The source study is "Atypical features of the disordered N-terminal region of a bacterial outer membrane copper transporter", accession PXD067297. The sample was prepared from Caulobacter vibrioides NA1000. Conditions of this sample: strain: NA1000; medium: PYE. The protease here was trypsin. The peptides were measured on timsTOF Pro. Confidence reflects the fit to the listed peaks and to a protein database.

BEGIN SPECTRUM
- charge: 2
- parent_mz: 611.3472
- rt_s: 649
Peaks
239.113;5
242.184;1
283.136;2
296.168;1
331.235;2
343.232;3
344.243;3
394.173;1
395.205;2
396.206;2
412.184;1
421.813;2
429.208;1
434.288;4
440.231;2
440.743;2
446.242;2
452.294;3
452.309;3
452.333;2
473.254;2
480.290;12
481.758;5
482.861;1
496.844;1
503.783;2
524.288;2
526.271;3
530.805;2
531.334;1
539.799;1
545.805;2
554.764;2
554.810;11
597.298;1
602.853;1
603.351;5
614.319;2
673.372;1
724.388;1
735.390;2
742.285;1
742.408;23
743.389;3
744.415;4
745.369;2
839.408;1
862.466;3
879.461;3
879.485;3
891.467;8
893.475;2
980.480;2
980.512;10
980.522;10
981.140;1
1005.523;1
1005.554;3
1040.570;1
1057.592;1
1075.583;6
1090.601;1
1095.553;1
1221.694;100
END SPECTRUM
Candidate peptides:
#1 LKTHPNAEIAK [very high, 99%]
Chemical formula: C54H92N16O16
Monoisotopic mass: 1220.6877 Da
Intensity explained: 69%
Bond coverage: 6 of 10
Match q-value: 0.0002
Precursor neutral mass: 1220.680 Da
Marked peaks: {"b2": 242.184, "PNA internal": 283.136, "y3": 331.235, "b3": 343.232, "PNAE internal": 412.184, "y8(2+)": 440.231, "b8(2+)": 446.242, "a4": 452.294, "b4": 480.290, "y9-H2O(2+)": 481.758, "y10-H2O(2+)": 545.805, "y10(2+)": 554.810, "b6-H2O": 673.372, "y7-H2O": 724.388, "y7": 742.408, "b7-H2O": 744.415, "y8": 879.461, "b8": 891.467, "y9": 980.512, "b10-H2O": 1057.592, "b10": 1075.583, "y10-H2O": 1090.601, "precursor": 1221.694}